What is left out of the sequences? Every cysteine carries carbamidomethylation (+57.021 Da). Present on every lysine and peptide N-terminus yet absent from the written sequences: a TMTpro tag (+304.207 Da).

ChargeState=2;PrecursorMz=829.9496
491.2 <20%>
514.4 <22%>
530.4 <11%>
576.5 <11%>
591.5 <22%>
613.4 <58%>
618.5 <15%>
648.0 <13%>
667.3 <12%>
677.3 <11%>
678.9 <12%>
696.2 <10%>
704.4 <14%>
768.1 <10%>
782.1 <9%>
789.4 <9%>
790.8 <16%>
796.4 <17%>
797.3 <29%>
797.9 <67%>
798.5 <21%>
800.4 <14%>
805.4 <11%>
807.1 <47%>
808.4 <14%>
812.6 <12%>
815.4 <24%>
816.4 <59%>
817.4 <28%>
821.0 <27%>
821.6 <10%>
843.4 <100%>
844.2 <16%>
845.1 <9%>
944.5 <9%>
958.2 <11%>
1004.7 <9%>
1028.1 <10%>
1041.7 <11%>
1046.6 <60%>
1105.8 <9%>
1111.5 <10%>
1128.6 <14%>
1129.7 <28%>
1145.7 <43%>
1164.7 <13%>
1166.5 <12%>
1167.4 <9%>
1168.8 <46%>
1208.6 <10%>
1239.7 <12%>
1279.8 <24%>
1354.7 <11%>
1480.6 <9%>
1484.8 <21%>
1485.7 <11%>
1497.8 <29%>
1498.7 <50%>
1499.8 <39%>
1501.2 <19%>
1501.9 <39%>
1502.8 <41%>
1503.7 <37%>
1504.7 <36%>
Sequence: GT(fo)PLDTEVPLER (90%)
Modifications: formylation on T2; Formula: C66[13C]7H120N16[15N]2O25; Calculated monoisotopic mass: 1657.8848 Da; Backbone bonds with an ion: 5 of 11; Stretches of unproven order: G1-T2, P3-D5, T6-E7, P9-E11
Peak assignments:
491.2 → b2
514.4 → y4
613.4 → y5
798.5 → b5-H2O
816.4 → b5
817.4 → b5 isotope
821.0 → prec-H2O²⁺
843.4 → y7
1046.6 → b7
1145.7 → b8
1168.8 → y10
1484.8 → b11
1485.7 → b11 isotope

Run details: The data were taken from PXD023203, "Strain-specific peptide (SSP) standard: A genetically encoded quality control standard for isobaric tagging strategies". The biological material was derived from Mus musculus. Sample conditions: material: liver; mixed channels: liver from 8 mouse strains (129S1/SvImJ, A/J, C57BL/6J, CAST/EiJ, NOD/ShiLtJ, NZO/HlLtJ, PWK/PhJ, WSB/EiJ). The protease here was trypsin. Spectra were recorded on Orbitrap Eclipse using CID fragmentation. Fragment tolerance: 0.5 m/z.